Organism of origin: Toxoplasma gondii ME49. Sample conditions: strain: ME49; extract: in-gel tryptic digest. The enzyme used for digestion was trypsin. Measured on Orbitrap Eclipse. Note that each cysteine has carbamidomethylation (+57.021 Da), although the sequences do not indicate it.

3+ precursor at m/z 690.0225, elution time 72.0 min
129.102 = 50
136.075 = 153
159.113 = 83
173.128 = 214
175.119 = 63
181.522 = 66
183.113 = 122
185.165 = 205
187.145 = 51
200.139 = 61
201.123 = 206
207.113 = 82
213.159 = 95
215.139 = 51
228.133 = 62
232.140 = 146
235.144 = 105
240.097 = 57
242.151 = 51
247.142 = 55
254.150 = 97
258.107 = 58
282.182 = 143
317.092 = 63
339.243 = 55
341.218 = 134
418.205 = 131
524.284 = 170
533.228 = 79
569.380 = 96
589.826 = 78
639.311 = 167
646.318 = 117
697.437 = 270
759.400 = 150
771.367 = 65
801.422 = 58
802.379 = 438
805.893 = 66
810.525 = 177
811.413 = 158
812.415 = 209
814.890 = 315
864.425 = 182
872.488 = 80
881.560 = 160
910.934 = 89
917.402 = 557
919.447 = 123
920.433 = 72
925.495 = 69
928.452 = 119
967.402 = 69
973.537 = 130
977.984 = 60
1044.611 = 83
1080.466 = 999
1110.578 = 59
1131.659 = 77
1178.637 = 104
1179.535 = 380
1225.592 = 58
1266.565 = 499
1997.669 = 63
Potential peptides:
1. IVQVSCGVDHTLLLDADGR (99%)
Bond coverage: 14 of 18 | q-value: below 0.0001 | Neutral mass: 2067.046 Da
Peak assignments: 175.12 -> y1 | 185.17 -> a2 | 213.16 -> b2 | 232.14 -> y2 | 341.22 -> b3 | 418.21 -> y4 | 533.23 -> y5 | 646.32 -> y6 | 759.40 -> y7 | 771.37 -> y14^2 | 805.89 -> y15-H2O^2 | 814.89 -> y15^2 | 864.43 -> y16^2 | 872.49 -> y8 | 919.45 -> y17-H2O^2 | 928.45 -> y17^2 | 973.54 -> y9 | 977.98 -> y18^2 | 1110.58 -> y10 | 1179.54 -> b11-NH3